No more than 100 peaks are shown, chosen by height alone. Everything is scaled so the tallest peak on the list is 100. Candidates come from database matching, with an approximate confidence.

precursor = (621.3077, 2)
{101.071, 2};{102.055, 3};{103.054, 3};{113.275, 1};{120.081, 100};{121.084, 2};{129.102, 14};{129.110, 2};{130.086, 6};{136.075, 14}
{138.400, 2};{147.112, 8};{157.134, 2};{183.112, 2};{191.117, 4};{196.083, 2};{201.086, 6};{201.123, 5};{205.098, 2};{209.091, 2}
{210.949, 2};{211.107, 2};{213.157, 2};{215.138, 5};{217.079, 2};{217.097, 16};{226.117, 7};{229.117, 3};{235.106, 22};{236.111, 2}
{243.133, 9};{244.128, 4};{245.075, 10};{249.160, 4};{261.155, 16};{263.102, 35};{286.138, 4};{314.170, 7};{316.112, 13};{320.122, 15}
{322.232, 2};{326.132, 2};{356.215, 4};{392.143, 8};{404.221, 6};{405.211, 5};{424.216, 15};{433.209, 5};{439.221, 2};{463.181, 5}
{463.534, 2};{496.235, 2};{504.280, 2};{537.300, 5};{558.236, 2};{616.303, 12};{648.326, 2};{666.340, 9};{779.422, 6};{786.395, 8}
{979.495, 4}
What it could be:
* FDEAIELYNK, 0.99
PTMs: none
Theoretical neutral mass: 1240.5976 Da
Mass error: +2.6 ppm
Matched intensity: 72%
Cleavages seen: 8 of 9
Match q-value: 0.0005
Protein match: Hsp90 cochaperone (DASC09_022800, A0AAV5QKT6)
Location: 259-268
Neutral mass: 1240.601 Da
Peak identities: 147.112 [y1]; 261.155 [y2]; 424.216 [y3]; 537.300 [y4]; 666.340 [y5]; 779.422 [y6]; 979.495 [y8]; 263.102 [b2]; 392.143 [b3]; 463.181 [b4]; 129.102 [y1-H2O]; 130.086 [y1-NH3]; 244.128 [y2-NH3]; 648.326 [y5-H2O]; 235.106 [a2]; 201.086 [int. EA]; 215.138 [int. IE-CO]; 217.079 [int. DE-CO]; 243.133 [int. IE]; 245.075 [int. DE]; 314.170 [int. EAI]; 316.112 [int. DEA]; 356.215 [int. IEL]; 102.055 [imm E]; 120.081 [imm F]; 136.075 [imm Y]; 121.084 [imm F+i]; 236.111 [a2+i]

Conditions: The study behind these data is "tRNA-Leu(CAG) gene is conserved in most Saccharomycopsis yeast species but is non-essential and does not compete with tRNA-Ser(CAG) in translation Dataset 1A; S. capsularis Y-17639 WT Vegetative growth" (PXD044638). Organism: Saccharomycopsis capsularis. The sample: strain: NRRL Y-17639; genotype: wild type; material: cells; medium: YPD agar; time: vegetative growth, 3 days. Proteins were subjected to digestion with trypsin. Measurements were performed with Q Exactive as the instrument. Multiply charged fragments may be listed at their singly charged m/z, since the data were charge-deconvoluted.